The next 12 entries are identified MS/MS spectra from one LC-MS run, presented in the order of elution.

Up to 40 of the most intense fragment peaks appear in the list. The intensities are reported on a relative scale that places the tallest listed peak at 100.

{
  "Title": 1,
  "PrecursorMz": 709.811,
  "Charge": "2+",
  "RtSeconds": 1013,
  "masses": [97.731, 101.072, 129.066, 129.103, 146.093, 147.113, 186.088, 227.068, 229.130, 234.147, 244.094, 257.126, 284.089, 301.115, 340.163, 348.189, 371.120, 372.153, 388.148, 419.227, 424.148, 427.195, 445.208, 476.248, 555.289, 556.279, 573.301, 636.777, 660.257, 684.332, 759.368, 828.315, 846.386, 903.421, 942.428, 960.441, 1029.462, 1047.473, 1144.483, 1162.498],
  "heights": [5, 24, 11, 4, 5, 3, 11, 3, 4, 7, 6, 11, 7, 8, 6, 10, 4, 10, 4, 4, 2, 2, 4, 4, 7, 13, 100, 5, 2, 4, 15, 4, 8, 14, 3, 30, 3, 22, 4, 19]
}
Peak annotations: 101.07 (a2) | 129.07 (b2) | 129.10 (y1-H2O) | 147.11 (y1) | 186.09 (internal GQ) | 229.13 (a3) | 234.15 (y2) | 244.09 (internal QD) | 257.13 (b3) | 301.12 (internal GQD) | 340.16 (internal PGAN) | 348.19 (y3) | 372.15 (b4) | 388.15 (internal GQDS) | 419.23 (y4) | 427.20 (internal PGANS) | 476.25 (y5) | 555.29 (y6-H2O) | 556.28 (y6-NH3) | 573.30 (y6) | 636.78 (y14-H2O++) | 660.26 (b8) | 684.33 (y7-H2O) | 759.37 (y8) | 828.32 (b10-H2O) | 903.42 (y10) | 942.43 (y11-H2O) | 960.44 (y11) | 1029.46 (y12-H2O) | 1047.47 (y12) | 1144.48 (y13-H2O) | 1162.50 (y13)
First choice: AGQDSGGSGEPGANSK (99%)
From protein: Sphingomyelin phosphodiesterase 3 (Smpd3, Q9JJY3) | Position in protein: 305-320 | Taxon: Mus musculus | Residues the ladder does not order: A1-G2, G7-S8, G9-E10

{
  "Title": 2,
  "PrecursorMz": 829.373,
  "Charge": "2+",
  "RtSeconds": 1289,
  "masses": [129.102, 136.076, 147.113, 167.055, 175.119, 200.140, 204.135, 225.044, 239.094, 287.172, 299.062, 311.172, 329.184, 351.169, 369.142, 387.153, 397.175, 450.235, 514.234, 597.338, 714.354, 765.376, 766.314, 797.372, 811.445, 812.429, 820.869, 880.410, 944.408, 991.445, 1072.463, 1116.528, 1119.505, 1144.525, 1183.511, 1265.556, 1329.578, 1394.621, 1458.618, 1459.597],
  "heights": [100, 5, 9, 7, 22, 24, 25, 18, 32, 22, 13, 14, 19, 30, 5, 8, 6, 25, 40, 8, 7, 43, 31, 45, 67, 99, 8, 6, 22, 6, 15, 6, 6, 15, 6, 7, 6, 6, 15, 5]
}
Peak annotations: 129.10 (y1-H2O) | 136.08 (immonium Y) | 147.11 (y1) | 200.14 (b2) | 204.14 (y2) | 287.17 (y3-CH4SO) | 311.17 (b3-H2O) | 329.18 (b3) | 351.17 (y3) | 369.14 (internal EEQ-H2O) | 387.15 (internal EEQ) | 450.24 (y4-CH4SO) | 514.23 (y4) | 714.35 (b6) | 765.38 (y7-CH4SO) | 797.37 (precursor-CH4SO++) | 820.87 (precursor-NH3++) | 880.41 (y8-CH4SO) | 944.41 (b8) | 1072.46 (y9) | 1116.53 (a10) | 1144.53 (b10) | 1183.51 (y10-NH3) | 1329.58 (y11) | 1394.62 (y12-CH4SO) | 1458.62 (y12)
First choice: AKEEQQDDTVYM[+15.9949]GK (99%)
From protein: Dynactin subunit 1 (Dctn1, O08788) | Position in protein: 1237-1250 | Taxon: Mus musculus | Residues the ladder does not order: A1-K2, E4-Q5, T9-V10

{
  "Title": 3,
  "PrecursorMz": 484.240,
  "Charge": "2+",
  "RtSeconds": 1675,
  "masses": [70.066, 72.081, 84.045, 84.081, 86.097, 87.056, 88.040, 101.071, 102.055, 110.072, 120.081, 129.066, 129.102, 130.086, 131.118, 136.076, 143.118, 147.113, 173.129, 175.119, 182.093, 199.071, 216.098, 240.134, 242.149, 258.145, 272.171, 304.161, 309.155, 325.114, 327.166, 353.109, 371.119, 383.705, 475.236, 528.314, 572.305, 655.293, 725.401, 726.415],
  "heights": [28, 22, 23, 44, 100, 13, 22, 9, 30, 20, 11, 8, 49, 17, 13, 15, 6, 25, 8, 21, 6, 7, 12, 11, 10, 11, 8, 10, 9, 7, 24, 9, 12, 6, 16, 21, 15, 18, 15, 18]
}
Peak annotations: 84.05 (immonium E-H2O) | 84.08 (immonium K-NH3) | 86.10 (immonium L/I) | 101.07 (a1) | 102.06 (immonium E) | 129.10 (y1-H2O) | 130.09 (y1-NH3) | 136.08 (immonium Y) | 147.11 (y1) | 182.09 (b2-H2O) | 258.15 (y2-H2O) | 475.24 (precursor-H2O++) | 655.29 (y5)
First choice: QAISEYEK (90%)
From protein: Microtubule-associated protein 9 (Map9, Q3TRR0) | Position in protein: 597-604 | Taxon: Mus musculus | Residues the ladder does not order: Q1-I3, S4-E7

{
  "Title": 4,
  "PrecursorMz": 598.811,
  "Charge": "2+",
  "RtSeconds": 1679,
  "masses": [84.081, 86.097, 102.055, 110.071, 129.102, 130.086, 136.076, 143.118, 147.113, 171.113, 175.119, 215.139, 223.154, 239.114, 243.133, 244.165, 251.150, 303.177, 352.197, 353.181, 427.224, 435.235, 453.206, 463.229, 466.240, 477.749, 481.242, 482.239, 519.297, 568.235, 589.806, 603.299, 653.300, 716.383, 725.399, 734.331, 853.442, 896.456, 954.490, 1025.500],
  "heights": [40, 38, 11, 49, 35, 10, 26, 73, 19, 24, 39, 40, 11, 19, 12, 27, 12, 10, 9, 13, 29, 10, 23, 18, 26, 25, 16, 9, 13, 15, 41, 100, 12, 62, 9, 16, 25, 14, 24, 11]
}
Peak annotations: 86.10 (immonium L/I) | 102.06 (a1) | 110.07 (immonium H) | 136.08 (immonium Y) | 175.12 (y1) | 215.14 (a2) | 223.15 (internal HI-CO) | 239.11 (internal TH) | 243.13 (b2) | 251.15 (internal HI) | 303.18 (y2) | 352.20 (internal ITH) | 427.22 (y6++) | 463.23 (b4-H2O) | 466.24 (y3) | 477.75 (y7++) | 481.24 (b4) | 589.81 (precursor-H2O++) | 603.30 (y4) | 716.38 (y5) | 853.44 (y6) | 954.49 (y7)
First choice: EITHIHYQR (99%)
From protein: Contactin-1 (Cntn1, P12960) | Position in protein: 552-560 | Taxon: Mus musculus | Residues the ladder does not order: E1-I2

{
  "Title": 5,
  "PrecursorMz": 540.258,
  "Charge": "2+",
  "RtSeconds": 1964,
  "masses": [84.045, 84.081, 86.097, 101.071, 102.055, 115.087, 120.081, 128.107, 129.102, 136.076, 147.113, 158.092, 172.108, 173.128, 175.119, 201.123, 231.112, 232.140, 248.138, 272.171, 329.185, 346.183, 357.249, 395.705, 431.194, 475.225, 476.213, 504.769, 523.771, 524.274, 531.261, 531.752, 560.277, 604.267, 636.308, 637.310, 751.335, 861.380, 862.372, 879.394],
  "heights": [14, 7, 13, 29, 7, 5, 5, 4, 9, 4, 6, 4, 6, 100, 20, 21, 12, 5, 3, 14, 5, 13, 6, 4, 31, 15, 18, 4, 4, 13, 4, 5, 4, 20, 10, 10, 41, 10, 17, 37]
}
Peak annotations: 84.05 (immonium E-H2O) | 101.07 (immonium Q) | 102.06 (immonium E) | 120.08 (immonium F) | 158.09 (y1-NH3) | 173.13 (a2) | 175.12 (y1) | 201.12 (b2) | 232.14 (y2) | 329.19 (b3) | 346.18 (y3) | 431.19 (y7-H2O++) | 475.23 (y4) | 604.27 (y5) | 751.34 (y6) | 861.38 (y7-H2O) | 862.37 (y7-NH3) | 879.39 (y7)
First choice: TVQFEENGR (99%)
From protein: T-complex protein 1 subunit gamma (Cct3, P80318) | Position in protein: 182-190 | Taxon: Mus musculus | Residues the ladder does not order: T1-V2

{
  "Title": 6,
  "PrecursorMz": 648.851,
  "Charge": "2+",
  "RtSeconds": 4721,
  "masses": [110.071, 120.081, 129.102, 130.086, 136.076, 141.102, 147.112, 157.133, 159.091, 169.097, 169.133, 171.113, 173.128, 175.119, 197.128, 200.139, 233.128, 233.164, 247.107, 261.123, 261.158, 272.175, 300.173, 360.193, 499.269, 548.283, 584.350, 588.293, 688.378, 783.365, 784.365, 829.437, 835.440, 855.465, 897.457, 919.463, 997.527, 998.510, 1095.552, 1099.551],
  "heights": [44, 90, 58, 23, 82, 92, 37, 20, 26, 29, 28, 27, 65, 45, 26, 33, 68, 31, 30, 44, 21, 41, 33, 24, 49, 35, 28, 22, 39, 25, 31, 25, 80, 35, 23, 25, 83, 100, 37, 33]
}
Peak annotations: 129.10 (y1-H2O) | 130.09 (y1-NH3) | 147.11 (y1) | 159.09 (immonium W) | 272.18 (a2) | 300.17 (b2) | 499.27 (y9++) | 588.29 (y5) | 829.44 (y7) | 997.53 (y9)
First choice: IWPALQSQEPK (90%)
From protein: Serine/threonine-protein kinase WNK2 (Wnk2, Q3UH66) | Position in protein: 546-556 | Taxon: Mus musculus | Residues the ladder does not order: I1-W2, P3-A4, L5-Q6, S7-P10

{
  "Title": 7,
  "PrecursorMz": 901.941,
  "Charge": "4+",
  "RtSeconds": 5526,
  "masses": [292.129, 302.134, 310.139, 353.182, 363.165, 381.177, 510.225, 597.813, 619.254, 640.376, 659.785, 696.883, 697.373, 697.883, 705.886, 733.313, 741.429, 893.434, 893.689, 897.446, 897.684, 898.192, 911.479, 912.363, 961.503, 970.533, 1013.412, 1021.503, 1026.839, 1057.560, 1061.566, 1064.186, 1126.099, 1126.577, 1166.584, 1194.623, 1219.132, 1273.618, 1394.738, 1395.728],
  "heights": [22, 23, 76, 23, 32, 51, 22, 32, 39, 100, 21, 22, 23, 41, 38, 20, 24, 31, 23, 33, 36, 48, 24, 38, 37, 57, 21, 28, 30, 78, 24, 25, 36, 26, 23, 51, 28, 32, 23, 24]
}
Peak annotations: 302.13 (internal TAE) | 310.14 (b3-NH3) | 381.18 (b4-NH3) | 510.23 (b5-NH3) | 597.81 (y12++) | 619.25 (b13-H2O++) | 640.38 (y6) | 697.88 (y14++) | 733.31 (b15-H2O++) | 741.43 (y7) | 897.45 (precursor-H2O++++) | 897.68 (precursor-NH3++++) | 912.36 (b10-H2O) | 961.50 (y19++) | 970.53 (y10) | 1013.41 (b11-H2O) | 1026.84 (y31+++) | 1057.56 (y11) | 1061.57 (y21++) | 1126.10 (y22++) | 1194.62 (y12) | 1219.13 (y24++) | 1394.74 (y14) | 1395.73 (y27++)
First choice: QPTAEGSGSDTHSVESLTAQNLSLHSGTATPPLTGR (90%)
Residues the ladder does not order: Q1-E5, G6-S9, D10-H12, S13-V14, S16-L17, T18-L22, S23-L24, G27-A29, P31-R36

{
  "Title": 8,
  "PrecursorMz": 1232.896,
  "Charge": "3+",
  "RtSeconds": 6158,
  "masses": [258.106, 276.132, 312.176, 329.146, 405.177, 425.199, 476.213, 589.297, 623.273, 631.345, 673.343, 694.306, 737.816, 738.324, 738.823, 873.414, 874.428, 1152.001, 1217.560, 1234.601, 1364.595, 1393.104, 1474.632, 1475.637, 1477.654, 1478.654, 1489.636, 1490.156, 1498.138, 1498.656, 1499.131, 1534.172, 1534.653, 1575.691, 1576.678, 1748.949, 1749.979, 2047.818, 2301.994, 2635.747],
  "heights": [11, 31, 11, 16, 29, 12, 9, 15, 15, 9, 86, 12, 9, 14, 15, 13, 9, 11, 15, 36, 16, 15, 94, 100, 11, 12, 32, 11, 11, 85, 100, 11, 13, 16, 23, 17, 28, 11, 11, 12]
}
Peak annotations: 258.11 (internal GAE) | 312.18 (y2) | 329.15 (internal QEA) | 405.18 (internal FQE) | 476.21 (internal FQEA) | 631.35 (b5) | 673.34 (y5) | 737.82 (y12++) | 738.32 (y12++ 13C) | 738.82 (y12++ 13C2) | 873.41 (y7) | 1217.56 (y10) | 1474.63 (y12) | 1475.64 (y12 13C) | 1489.64 (y27-NH3++) | 1498.14 (y27++) | 1575.69 (y13) | 2301.99 (y19)
First choice: ILFQEAPNGPGAEAPEEEELTPC[+57.0215]SQEAEPYTHR (90%)
From protein: Serine/threonine-protein kinase TAO2 (Taok2, Q6ZQ29) | Position in protein: 315-347 | Taxon: Mus musculus | Residues the ladder does not order: I1-E5, P7-A14, P15-L20, P22-C23, S24-E26, A27-E28, P29-T31, H32-R33

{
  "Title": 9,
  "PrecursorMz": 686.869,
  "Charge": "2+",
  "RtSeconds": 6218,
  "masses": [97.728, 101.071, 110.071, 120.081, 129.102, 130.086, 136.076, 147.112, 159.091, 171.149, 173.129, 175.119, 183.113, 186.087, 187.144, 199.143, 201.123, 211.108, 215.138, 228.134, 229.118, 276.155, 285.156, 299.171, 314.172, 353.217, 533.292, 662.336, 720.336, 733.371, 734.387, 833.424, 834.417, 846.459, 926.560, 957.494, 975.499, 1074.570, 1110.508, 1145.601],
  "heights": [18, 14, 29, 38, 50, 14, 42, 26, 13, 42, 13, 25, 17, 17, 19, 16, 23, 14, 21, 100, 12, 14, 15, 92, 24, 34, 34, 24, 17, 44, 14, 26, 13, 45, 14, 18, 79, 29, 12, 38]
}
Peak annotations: 129.10 (y1-H2O) | 130.09 (y1-NH3) | 147.11 (y1) | 173.13 (internal SL-CO) | 183.11 (internal SL-H2O) | 186.09 (internal NA) | 201.12 (internal SL) | 211.11 (b2-NH3) | 228.13 (b2) | 229.12 (internal VE) | 276.16 (y2) | 285.16 (internal NAV) | 299.17 (b3) | 314.17 (internal ELA) | 533.29 (y5) | 662.34 (y6) | 733.37 (y7) | 846.46 (y8) | 957.49 (y9-H2O) | 975.50 (y9) | 1074.57 (y10) | 1145.60 (y11)
First choice: INAVELAEGSLEK (99%)
From protein: T-complex protein 11-like protein 1 (Tcp11l1, Q8BTG3) | Position in protein: 90-102 | Taxon: Mus musculus | Residues the ladder does not order: I1-N2, G9-L11

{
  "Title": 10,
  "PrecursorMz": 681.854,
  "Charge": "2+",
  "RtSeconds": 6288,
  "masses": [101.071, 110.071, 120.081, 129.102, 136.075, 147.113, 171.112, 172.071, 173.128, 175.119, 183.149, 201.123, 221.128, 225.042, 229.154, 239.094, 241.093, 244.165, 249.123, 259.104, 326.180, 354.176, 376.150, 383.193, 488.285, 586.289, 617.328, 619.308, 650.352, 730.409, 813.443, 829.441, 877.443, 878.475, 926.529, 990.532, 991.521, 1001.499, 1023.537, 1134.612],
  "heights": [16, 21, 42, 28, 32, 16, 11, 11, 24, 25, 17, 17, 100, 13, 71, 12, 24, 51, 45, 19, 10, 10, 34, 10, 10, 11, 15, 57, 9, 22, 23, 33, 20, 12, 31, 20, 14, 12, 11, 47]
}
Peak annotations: 120.08 (immonium F) | 129.10 (y1-H2O) | 136.08 (immonium Y) | 147.11 (y1) | 221.13 (a2) | 244.17 (y2) | 249.12 (b2) | 376.15 (internal PYD) | 383.19 (internal LGDP) | 586.29 (internal PIPYD) | 619.31 (y5) | 829.44 (y7) | 1001.50 (y9)
First choice: TFLGDPIPYDPK (90%)
From protein: DGAT1/2-independent enzyme synthesizing storage lipids (Tmem68, Q9D850) | Position in protein: 275-286 | Taxon: Mus musculus | Residues the ladder does not order: T1-F2, G4-D5, P6-I7, P8-D10
Another precursor seems to contribute: GNSIIM[+15.9949]LEALER/2 at m/z 681.36, with 172.07 (b2) | 175.12 (y1) | 259.10 (b3) | 488.29 (y4) | 617.33 (y5) | 730.41 (y6) | 877.44 (y7) | 990.53 (y8)

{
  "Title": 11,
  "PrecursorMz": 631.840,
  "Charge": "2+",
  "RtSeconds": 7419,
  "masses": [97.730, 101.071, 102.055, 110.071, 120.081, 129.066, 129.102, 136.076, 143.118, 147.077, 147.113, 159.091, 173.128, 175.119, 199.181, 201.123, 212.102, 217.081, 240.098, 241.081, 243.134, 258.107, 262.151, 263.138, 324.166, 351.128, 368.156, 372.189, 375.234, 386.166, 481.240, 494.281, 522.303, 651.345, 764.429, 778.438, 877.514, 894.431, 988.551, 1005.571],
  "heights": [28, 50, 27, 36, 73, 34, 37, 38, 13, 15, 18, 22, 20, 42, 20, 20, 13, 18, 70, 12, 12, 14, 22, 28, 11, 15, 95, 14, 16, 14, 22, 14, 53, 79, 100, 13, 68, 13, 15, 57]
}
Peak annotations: 101.07 (immonium Q) | 102.06 (a1) | 120.08 (immonium F) | 173.13 (internal LS-CO) | 175.12 (y1) | 201.12 (internal LS) | 240.10 (b2-H2O) | 241.08 (b2-NH3) | 243.13 (internal LE) | 258.11 (b2) | 262.15 (y2) | 368.16 (b3-H2O) | 375.23 (y3) | 386.17 (b3) | 481.24 (b4-H2O) | 494.28 (y8-H2O++) | 522.30 (y4) | 651.35 (y5) | 764.43 (y6) | 877.51 (y7) | 988.55 (y8-NH3) | 1005.57 (y8)
First choice: EQQLLEFLSR (99%)
From protein: Tetratricopeptide repeat protein 5 (Ttc5, Q99LG4) | Position in protein: 264-273 | Taxon: Mus musculus | Residues the ladder does not order: E1-Q2

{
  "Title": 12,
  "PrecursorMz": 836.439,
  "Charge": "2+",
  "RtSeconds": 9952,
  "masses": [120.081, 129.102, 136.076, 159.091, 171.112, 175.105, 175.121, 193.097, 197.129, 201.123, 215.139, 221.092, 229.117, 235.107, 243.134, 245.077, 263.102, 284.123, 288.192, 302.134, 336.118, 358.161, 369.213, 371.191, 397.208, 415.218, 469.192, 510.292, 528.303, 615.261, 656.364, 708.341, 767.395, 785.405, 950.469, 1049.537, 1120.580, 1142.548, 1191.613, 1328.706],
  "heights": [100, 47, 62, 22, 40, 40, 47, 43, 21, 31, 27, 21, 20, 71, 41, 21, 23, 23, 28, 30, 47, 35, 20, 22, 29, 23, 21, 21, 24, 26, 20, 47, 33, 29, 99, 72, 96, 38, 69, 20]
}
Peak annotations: 175.11 (y2) | 284.12 (b3-H2O) | 288.19 (y3) | 302.13 (b3) | 358.16 (internal LED) | 371.19 (internal LQE) | 397.21 (b4-H2O) | 415.22 (b4) | 510.29 (b5-H2O) | 528.30 (b5) | 656.36 (b6) | 767.40 (b7-H2O) | 785.41 (b7) | 1142.55 (b10)
First choice: ETALLQELEDLELGV (99%)
From protein: Eukaryotic translation initiation factor 2A (Eif2a, Q8BJW6) | Position in protein: 567-581 | Taxon: Mus musculus | Residues the ladder does not order: E1-A3, L8-D10, L11-E12, G14-V15

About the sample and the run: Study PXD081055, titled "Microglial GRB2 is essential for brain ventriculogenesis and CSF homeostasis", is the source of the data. The sample is from Mus musculus. Whole brain lysed in RIPA, reduced, alkylated, chloroform/methanol precipitated, LysC/trypsin digested, C18 desalted; nanoLC (nanoACQUITY C18, 180 min gradient) on Q Exactive Plus, data-dependent top-20 HCD, label-free quantification. Recorded for this sample: material: whole brain; genotype: wild type (Grb2 fl/fl control). The peptides result from digestion with trypsin. Measured on Q Exactive Plus (HCD).